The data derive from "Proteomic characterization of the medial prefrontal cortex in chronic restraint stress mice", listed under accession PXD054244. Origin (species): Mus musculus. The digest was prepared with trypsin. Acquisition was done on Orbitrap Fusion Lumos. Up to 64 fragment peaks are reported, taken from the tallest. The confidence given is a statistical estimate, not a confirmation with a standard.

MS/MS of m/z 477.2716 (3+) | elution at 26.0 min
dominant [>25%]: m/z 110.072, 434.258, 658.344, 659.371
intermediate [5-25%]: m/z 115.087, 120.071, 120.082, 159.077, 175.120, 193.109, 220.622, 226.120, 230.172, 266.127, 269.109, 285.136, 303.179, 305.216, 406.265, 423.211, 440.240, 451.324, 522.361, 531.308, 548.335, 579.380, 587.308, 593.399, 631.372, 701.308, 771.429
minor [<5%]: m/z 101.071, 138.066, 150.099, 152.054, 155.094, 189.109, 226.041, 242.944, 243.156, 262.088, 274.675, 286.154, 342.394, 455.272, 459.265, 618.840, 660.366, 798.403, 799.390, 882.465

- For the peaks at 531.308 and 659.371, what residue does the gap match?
  That is a gap of 128.063, so it matches glutamine (Q) (residue mass 128.059).

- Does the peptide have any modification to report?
  Yes. What should be reported: a TMTpro tag on the N-terminus.

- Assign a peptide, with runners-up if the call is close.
  [TMTpro]-EPQLAFHQR
P(correct): 99%
Also possible: n/a

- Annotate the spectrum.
  110.072 is Imm-H, 434.258 is b1, 659.371 is b3, 658.344 is y5, 175.120 is y1, 120.082 is Imm-F, 771.429 is y6, 587.308 is y4, 440.240 is y3, 305.216 is intact tag, 226.120 is int. PQ, 406.265 is a1, 423.211 is y3-17, 303.179 is y2, 266.127 is int. HQ, 531.308 is b2, 220.622 is y3^2, 285.136 is int. FH, 631.372 is a3, 882.465 is y7-17, 101.071 is Imm-Q, 286.154 is y2-17

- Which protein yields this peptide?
  26S proteasome non-ATPase regulatory subunit 3 (Psmd3, P14685), residues 467 to 475.

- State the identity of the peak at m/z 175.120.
  The identity of the m/z 175.120 peak is y1: the last residue (R), charge 1+.

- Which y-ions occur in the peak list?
  y1, y2, y3, y4, y5 and y6.

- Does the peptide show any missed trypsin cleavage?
  There are none.